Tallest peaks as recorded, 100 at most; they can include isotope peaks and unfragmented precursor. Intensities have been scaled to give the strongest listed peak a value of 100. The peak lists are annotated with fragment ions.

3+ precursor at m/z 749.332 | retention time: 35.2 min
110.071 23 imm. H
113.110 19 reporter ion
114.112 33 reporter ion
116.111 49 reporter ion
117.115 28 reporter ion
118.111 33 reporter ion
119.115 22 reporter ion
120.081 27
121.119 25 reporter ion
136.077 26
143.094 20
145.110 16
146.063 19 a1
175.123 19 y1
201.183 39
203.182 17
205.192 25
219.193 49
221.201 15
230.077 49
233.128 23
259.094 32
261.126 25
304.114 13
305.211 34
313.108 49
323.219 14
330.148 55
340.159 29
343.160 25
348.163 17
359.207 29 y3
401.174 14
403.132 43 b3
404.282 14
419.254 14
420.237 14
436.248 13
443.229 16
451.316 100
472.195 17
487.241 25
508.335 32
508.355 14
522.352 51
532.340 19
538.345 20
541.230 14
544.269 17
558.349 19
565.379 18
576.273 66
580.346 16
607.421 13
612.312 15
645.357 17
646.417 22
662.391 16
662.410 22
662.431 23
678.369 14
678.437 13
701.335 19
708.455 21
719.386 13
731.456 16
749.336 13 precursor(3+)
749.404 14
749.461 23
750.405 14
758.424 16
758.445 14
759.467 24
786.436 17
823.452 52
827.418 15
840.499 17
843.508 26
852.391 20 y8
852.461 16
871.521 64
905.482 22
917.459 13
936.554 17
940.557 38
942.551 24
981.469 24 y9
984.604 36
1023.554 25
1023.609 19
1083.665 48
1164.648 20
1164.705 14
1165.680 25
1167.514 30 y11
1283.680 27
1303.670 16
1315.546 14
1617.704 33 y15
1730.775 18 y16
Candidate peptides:
1. [Acetyl]-MNDLLTDSFADEGNHGQPSR (confidence 0.90)
Modifications: acetylation on the N-terminus
Calculated mass: 2244.9706 Da
Explained intensity: 19%
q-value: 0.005
Neutral mass: 2244.974 Da
Order not fixed by the main ion series: M1-D3, T6-F9, A10-D11, G13-Q17, P18-S19

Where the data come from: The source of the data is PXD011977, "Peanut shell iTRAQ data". The analysed material came from Arachis hypogaea. Sample conditions: run type: fraction series; material: shell; extract: high-pH reversed-phase peptide fraction; itraq channels: mixed treatment conditions. For digestion, trypsin was used. These spectra were measured on TripleTOF 5600.